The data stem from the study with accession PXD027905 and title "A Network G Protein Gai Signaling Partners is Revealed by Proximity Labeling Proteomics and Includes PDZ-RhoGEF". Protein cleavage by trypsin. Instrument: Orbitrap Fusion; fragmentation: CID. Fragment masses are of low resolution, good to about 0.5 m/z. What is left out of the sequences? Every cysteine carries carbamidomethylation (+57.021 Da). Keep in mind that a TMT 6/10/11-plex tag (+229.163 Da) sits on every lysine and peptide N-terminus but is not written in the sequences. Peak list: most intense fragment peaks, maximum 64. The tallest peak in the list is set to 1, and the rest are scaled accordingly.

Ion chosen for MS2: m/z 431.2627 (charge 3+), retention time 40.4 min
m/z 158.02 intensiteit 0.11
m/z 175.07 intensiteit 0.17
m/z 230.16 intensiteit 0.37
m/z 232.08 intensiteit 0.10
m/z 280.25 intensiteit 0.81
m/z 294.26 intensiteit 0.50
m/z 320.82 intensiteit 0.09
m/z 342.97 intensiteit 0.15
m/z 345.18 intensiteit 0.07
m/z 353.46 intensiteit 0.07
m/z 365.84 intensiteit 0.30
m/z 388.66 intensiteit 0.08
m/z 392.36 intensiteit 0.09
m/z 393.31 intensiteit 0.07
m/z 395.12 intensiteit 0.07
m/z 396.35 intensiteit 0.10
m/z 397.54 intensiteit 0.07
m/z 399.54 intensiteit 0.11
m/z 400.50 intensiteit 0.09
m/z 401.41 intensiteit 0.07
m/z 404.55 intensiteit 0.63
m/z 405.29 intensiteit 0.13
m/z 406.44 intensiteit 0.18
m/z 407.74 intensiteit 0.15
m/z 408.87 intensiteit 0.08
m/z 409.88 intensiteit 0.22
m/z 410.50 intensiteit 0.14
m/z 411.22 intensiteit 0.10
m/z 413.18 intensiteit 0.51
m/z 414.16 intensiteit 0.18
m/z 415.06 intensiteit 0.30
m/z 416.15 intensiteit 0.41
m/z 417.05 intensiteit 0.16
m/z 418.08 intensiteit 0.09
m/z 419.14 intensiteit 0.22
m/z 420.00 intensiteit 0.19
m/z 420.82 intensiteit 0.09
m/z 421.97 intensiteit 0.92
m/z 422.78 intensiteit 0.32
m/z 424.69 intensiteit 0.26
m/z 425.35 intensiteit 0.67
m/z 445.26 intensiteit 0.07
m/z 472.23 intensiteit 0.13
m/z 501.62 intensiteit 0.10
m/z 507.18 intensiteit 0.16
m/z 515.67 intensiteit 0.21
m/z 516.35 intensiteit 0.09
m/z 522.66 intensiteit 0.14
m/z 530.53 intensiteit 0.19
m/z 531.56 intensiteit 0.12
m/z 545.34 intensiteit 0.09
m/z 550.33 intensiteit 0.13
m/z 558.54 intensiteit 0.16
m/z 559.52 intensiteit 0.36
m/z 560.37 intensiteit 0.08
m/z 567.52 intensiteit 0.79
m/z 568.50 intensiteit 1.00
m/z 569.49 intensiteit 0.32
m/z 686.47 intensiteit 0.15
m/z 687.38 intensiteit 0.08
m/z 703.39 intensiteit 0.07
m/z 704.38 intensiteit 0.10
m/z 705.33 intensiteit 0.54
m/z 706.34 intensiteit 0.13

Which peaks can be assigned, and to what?
  425.35 parent-H2O+++
  705.33 y7
  294.26 b1++
  559.52 b7++ or a1
  175.07 y1
  507.18 y5
  342.97 b2++
  706.34 y7 isotope
  472.23 b5++
  353.46 y7++

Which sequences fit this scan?
1) KPTASSSR, fairly high